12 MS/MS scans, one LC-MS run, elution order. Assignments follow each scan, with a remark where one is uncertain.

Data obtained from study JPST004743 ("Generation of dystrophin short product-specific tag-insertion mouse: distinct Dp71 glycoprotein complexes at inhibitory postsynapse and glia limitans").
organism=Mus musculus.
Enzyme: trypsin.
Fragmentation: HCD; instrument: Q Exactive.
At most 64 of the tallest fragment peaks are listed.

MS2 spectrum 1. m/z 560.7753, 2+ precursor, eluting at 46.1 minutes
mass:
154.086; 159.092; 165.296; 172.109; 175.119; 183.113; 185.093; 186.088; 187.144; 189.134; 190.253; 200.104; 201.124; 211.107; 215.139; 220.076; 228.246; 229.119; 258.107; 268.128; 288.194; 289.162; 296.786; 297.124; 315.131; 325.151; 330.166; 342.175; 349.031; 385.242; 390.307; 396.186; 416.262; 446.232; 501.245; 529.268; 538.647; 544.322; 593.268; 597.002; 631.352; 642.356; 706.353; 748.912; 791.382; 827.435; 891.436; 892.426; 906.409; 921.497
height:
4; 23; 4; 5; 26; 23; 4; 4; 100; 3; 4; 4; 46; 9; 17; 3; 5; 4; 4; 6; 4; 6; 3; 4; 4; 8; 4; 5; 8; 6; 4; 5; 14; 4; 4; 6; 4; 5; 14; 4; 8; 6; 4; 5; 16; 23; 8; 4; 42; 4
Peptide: TLDC(+57.02)SQGAVR(+14.02) [leaning]
Assigned peaks:
* 172.109 = y1-NH3
* 186.088 = internal-QG
* 187.144 = a2
* 189.134 = y1
* 201.124 = internal-LD-CO
* 215.139 = b2
* 229.119 = internal-LD
* 330.166 = b3
* 416.262 = y4
* 501.245 = y9-H2O++
* 544.322 = y5
* 631.352 = y6
* 791.382 = y7
* 906.409 = y8

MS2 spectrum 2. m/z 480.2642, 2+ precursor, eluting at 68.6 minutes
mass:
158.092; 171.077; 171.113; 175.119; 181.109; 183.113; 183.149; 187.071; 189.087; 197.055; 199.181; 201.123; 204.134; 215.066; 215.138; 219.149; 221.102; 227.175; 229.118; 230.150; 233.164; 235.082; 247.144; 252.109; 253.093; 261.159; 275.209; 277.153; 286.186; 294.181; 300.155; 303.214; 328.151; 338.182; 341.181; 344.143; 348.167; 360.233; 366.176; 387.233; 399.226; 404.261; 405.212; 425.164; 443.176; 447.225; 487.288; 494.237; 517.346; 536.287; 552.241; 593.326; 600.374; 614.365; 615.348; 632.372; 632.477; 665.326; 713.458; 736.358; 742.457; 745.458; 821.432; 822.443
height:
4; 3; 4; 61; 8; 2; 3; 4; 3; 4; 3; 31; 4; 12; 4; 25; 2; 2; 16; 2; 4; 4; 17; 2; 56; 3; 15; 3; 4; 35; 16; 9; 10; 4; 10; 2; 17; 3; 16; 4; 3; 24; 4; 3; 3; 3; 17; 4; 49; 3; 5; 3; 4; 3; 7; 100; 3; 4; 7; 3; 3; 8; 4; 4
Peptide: (+27.99)-ADIDLTKR [fairly confident]
Assigned peaks:
* 158.092 = y1-NH3
* 175.119 = y1
* 187.071 = a2
* 197.055 = b2-H2O
* 201.123 = internal-DI-CO
* 215.066 = b2
* 215.138 = internal-LT
* 229.118 = internal-DI
* 230.150 = internal-TK
* 286.186 = y2-NH3
* 300.155 = a3
* 303.214 = y2
* 328.151 = b3
* 344.143 = internal-DID
* 387.233 = y3-NH3
* 404.261 = y3
* 425.164 = b4-H2O
* 443.176 = b4
* 517.346 = y4
* 614.365 = y5-H2O
* 615.348 = y5-NH3
* 632.372 = y5
* 745.458 = y6

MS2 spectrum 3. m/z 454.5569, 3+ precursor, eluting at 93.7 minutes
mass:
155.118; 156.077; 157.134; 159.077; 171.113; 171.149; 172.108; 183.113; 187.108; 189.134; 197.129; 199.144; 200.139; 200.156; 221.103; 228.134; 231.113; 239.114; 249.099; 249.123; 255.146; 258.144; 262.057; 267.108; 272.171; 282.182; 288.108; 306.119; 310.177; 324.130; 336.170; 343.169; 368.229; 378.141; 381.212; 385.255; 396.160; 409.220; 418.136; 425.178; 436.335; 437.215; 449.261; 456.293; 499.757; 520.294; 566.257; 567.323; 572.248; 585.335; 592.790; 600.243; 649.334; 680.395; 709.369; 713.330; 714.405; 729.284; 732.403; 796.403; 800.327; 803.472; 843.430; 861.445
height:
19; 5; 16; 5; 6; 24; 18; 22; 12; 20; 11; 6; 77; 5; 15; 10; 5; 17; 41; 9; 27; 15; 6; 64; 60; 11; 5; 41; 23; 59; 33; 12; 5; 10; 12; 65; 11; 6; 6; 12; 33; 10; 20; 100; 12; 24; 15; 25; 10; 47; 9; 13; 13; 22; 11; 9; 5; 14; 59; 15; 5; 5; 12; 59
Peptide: LGEHEFEALM(+15.99)R(+14.02) [tentative]
Assigned peaks:
* 171.113 = b2
* 172.108 = y1-NH3
* 189.134 = y1
* 272.171 = y2-CH4SO
* 336.170 = y2
* 385.255 = y3-CH4SO
* 409.220 = a4
* 437.215 = b4
* 456.293 = y4-CH4SO
* 520.294 = y4
* 566.257 = b5
* 585.335 = y5-CH4SO
* 649.334 = y5
* 713.330 = b6
* 732.403 = y6-CH4SO
* 796.403 = y6
* 861.445 = y7-CH4SO

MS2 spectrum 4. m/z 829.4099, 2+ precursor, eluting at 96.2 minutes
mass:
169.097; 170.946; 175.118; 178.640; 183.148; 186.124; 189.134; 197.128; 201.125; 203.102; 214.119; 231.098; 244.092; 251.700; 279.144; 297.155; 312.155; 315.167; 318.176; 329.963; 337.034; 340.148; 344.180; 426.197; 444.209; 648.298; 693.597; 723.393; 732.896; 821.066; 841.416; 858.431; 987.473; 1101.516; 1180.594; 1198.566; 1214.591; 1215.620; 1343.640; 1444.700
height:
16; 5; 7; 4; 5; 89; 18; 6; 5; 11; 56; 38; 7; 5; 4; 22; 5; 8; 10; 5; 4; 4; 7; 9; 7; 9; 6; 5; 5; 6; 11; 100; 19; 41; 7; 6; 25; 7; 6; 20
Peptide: NVTELNEPLSNEER(+14.02) [tentative] or NVTELNEPLSNEE(+14.02)R [doubtful]
Positional isomers that this scan does not fully resolve.
Assigned peaks for the first candidate:
* 186.124 = a2
* 189.134 = y1
* 201.125 = internal-VT
* 203.102 = internal-TE-CO
* 214.119 = b2
* 231.098 = internal-TE
* 244.092 = internal-NE
* 297.155 = b3-H2O
* 315.167 = b3
* 318.176 = y2
* 344.180 = internal-TEL
* 426.197 = b4-H2O
* 444.209 = b4
* 648.298 = y5
* 841.416 = y7-NH3
* 858.431 = y7
* 987.473 = y8
* 1101.516 = y9
* 1214.591 = y10
* 1343.640 = y11
* 1444.700 = y12

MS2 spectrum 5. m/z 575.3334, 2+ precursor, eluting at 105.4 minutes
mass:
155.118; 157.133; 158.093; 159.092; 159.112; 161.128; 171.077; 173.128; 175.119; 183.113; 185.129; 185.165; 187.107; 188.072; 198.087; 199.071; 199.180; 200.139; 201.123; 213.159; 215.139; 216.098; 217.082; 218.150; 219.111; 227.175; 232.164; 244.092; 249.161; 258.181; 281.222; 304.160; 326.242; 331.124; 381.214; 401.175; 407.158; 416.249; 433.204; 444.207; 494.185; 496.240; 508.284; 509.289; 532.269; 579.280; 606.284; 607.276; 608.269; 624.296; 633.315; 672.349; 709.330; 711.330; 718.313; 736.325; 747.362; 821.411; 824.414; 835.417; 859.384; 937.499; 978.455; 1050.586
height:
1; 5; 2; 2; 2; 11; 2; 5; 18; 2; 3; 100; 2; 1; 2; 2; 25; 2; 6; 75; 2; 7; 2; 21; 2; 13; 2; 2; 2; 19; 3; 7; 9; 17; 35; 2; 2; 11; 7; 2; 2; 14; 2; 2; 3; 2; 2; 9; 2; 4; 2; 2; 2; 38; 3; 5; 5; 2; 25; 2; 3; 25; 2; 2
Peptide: unknown

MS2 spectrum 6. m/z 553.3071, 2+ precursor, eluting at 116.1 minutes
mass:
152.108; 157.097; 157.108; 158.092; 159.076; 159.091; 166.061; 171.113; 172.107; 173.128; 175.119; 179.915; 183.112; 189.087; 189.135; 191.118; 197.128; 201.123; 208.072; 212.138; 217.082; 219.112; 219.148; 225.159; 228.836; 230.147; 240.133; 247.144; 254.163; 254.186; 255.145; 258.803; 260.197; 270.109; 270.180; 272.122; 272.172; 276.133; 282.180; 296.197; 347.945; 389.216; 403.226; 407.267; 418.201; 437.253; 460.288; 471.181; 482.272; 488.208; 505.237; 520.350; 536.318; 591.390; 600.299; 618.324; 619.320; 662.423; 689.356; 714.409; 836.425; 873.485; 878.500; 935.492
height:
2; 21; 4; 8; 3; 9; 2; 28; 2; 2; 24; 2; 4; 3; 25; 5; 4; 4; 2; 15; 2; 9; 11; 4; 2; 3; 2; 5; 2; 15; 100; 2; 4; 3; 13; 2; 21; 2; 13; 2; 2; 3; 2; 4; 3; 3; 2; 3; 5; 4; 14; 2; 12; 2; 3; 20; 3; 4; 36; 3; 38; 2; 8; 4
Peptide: GLVFAISND(+14.02)R [tentative] or GLVFAISNDR(+14.02) [doubtful]
Positional isomers that this scan does not fully resolve.
Assigned peaks for the first candidate:
* 157.108 = y1-H2O
* 158.092 = y1-NH3
* 171.113 = b2
* 175.119 = y1
* 270.180 = b3
* 418.201 = y3
* 488.208 = y4-NH3
* 505.237 = y4
* 618.324 = y5
* 689.356 = y6
* 836.425 = y7
* 935.492 = y8

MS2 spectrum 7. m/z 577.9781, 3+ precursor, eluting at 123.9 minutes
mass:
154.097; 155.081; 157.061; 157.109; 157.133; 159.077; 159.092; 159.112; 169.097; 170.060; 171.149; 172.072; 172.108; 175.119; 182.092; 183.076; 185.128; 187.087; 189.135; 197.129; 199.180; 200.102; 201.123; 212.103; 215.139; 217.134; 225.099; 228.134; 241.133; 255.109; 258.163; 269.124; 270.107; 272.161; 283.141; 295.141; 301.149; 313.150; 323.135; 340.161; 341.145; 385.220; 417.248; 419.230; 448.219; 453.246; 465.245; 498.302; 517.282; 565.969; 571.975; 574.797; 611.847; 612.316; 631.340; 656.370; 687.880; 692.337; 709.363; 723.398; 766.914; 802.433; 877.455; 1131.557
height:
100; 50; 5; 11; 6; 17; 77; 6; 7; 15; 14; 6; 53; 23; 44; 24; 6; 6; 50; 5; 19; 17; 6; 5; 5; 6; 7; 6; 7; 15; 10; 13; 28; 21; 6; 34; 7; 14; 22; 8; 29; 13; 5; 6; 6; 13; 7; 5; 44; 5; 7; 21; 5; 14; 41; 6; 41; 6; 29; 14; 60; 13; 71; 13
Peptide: QASALIDRPAPFFER(+14.02) [leaning] or QASALIDRPAPFFE(+14.02)R [doubtful]
Positional isomers that this scan does not fully resolve.
Assigned peaks for the first candidate:
* 157.133 = internal-AL-CO
* 159.077 = internal-AS
* 169.097 = internal-PA
* 172.108 = a2
* 182.092 = b2-H2O
* 183.076 = b2-NH3
* 185.128 = internal-AL
* 189.135 = y1
* 200.102 = b2
* 269.124 = b3-H2O
* 270.107 = b3-NH3
* 272.161 = internal-SAL
* 301.149 = y2-NH3
* 340.161 = b4-H2O
* 341.145 = b4-NH3
* 385.220 = internal-IDR
* 419.230 = b8-H2O++
* 448.219 = y3-NH3
* 453.246 = b5-H2O
* 465.245 = y3
* 498.302 = internal-LIDR
* 517.282 = y8++
* 571.975 = parent-H2O+++
* 574.797 = y9++
* 612.316 = y4
* 631.340 = y10++
* 687.880 = y11++
* 692.337 = y5-NH3
* 709.363 = y5
* 723.398 = y12++
* 766.914 = y13++
* 802.433 = y14++
* 877.455 = y7
* 1131.557 = y9-NH3

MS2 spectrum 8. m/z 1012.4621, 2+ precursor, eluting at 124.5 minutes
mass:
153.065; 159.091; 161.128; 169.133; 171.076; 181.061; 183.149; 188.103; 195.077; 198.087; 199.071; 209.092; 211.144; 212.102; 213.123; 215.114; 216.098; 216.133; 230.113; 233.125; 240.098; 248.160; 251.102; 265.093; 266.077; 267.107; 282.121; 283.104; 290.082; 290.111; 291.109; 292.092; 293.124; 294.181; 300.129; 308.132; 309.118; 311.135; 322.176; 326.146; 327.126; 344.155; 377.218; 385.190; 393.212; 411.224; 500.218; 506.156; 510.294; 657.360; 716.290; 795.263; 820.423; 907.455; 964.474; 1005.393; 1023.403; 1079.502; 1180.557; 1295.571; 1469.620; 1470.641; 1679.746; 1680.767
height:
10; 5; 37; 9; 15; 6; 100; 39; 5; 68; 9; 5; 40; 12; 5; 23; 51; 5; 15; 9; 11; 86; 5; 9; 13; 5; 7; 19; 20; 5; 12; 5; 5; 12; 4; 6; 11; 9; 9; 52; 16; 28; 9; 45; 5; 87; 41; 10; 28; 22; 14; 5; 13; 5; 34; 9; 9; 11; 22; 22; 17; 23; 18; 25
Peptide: unassigned

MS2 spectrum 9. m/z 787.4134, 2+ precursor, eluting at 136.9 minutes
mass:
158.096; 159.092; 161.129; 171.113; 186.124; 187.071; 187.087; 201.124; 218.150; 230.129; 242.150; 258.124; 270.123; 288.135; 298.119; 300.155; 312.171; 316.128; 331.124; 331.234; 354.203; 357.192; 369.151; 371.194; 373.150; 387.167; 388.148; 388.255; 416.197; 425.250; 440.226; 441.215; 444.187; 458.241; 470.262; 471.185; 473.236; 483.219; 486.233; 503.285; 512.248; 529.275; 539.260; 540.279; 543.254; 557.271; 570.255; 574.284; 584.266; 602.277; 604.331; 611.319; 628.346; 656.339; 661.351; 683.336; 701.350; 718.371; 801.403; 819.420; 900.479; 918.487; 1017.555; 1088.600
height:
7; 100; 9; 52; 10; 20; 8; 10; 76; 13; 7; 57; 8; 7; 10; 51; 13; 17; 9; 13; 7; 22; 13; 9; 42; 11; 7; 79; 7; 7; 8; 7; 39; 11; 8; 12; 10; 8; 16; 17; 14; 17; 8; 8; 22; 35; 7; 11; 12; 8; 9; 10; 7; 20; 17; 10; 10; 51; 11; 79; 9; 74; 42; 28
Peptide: no peptide assigned

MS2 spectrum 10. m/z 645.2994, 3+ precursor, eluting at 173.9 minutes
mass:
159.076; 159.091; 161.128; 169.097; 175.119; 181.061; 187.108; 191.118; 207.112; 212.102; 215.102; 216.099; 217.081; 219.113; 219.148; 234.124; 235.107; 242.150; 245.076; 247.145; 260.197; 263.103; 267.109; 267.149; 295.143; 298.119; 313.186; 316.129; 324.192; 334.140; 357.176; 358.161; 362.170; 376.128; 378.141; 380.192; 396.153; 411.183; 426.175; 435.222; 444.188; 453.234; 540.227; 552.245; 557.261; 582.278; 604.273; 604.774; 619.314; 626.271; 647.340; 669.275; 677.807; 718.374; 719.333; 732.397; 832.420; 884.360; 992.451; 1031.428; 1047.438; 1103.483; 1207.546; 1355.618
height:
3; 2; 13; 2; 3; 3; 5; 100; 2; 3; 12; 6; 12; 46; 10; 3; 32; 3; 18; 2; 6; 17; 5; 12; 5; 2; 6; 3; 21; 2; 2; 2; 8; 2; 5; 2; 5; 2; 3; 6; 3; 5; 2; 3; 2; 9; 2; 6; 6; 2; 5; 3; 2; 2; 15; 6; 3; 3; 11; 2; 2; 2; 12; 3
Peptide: not identified

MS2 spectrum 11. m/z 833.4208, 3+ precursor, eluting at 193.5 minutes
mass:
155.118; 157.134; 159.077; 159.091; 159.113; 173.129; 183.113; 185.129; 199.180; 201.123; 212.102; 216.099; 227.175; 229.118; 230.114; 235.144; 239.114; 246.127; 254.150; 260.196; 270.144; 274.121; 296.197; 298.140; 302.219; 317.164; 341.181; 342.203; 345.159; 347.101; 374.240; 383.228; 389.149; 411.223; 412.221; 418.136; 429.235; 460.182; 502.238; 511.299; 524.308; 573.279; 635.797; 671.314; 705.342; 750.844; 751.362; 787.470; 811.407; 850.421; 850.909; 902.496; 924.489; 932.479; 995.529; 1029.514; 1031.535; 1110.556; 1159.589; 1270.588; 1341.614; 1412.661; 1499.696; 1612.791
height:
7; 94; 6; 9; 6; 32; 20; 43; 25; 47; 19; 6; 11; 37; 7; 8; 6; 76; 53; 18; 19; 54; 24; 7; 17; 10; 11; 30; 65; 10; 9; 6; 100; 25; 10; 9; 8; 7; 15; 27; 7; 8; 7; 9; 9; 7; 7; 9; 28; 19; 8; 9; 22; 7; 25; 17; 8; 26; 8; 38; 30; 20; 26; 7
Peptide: ALC(+57.02)LDLLSLSAAC(+57.02)DALD(+57.02)QHNLK [leaning]
Assigned peaks:
* 157.134 = a2
* 185.129 = b2
* 212.102 = internal-SAA-H2O
* 230.114 = internal-SAA
* 260.196 = y2
* 317.164 = a3
* 342.203 = internal-LDL
* 345.159 = b3
* 347.101 = internal-AC(+57.02)D
* 374.240 = y3
* 389.149 = internal-C(+57.02)LD
* 429.235 = internal-DLLS
* 502.238 = internal-LC(+57.02)LD
* 511.299 = y4
* 635.797 = y10++
* 671.314 = y11++
* 811.407 = y6
* 924.489 = y7
* 995.529 = y8
* 1110.556 = y9
* 1270.588 = y10
* 1341.614 = y11
* 1412.661 = y12
* 1499.696 = y13
* 1612.791 = y14

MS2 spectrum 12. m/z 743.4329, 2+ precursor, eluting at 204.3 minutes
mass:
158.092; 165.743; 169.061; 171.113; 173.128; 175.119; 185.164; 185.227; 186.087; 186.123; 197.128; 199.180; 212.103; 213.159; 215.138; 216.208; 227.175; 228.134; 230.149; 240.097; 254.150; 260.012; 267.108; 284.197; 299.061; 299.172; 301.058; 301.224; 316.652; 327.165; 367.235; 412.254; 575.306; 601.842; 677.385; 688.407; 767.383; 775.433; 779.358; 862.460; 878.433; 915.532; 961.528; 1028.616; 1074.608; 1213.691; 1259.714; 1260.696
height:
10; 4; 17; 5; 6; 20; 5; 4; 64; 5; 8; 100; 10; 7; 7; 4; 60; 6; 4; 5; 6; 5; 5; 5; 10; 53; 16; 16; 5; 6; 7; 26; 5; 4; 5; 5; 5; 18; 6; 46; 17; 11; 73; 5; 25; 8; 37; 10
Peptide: LIGQIVSSITAS(+27.99)LR [leaning] or LIGQIVSSIT(+27.99)ASLR [doubtful]
Positional isomers that this scan does not fully resolve.
Assigned peaks for the first candidate:
* 158.092 = y1-NH3
* 171.113 = internal-IG
* 175.119 = y1
* 185.164 = internal-IV-CO
* 186.087 = internal-GQ
* 197.128 = internal-IT-H2O
* 199.180 = a2
* 213.159 = internal-IV
* 215.138 = internal-IT
* 227.175 = b2
* 284.197 = b3
* 299.172 = internal-IGQ
* 412.254 = b4
* 575.306 = y5
* 601.842 = y11++
* 688.407 = y6
* 775.433 = y7
* 862.460 = y8
* 961.528 = y9
* 1074.608 = y10
* 1259.714 = y12